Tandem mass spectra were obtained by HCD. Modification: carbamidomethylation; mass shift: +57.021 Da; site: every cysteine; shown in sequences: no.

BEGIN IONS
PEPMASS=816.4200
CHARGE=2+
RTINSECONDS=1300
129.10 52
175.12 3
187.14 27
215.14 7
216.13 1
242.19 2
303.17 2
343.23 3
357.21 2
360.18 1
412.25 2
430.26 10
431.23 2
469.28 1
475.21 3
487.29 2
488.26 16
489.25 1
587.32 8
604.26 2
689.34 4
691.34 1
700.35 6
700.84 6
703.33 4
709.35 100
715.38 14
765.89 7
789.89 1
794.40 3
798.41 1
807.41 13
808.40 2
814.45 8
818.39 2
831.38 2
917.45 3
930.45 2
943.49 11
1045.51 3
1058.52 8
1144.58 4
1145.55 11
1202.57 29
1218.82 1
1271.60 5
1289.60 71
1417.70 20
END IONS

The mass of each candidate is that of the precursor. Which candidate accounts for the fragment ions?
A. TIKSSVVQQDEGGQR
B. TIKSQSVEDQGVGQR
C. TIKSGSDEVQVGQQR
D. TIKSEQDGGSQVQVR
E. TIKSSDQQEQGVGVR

TIKSGSDEVQVGQQR, option C. Matches among the b and y ions: 10 for A, 10 for B, 24 for C, 9 for D and 10 for E.

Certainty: 99%
Assignments: y1 at 175.12, y2 at 303.17, y3 at 431.23, y4 at 488.26, y5 at 587.32, y6 at 715.38, y7 at 814.45, y8 at 943.49, y9 at 1058.52, y10 at 1145.55, y11 at 1202.57, y12 at 1289.60, y13 at 1417.70, y13²⁺ at 709.35, y14²⁺ at 765.89, b2 at 215.14, b3 at 343.23, b4 at 430.26, b5 at 487.29, b7 at 689.34, b8 at 818.39, b9 at 917.45, b10 at 1045.51, b11 at 1144.58, y12-H2O at 1271.60, y13-H2O²⁺ at 700.35, y13-NH3²⁺ at 700.84, b4-H2O at 412.25, b5-H2O at 469.28, a2 at 187.14, parent-H2O²⁺ at 807.41, KS internal at 216.13, IK internal at 242.19, KSGS internal at 360.18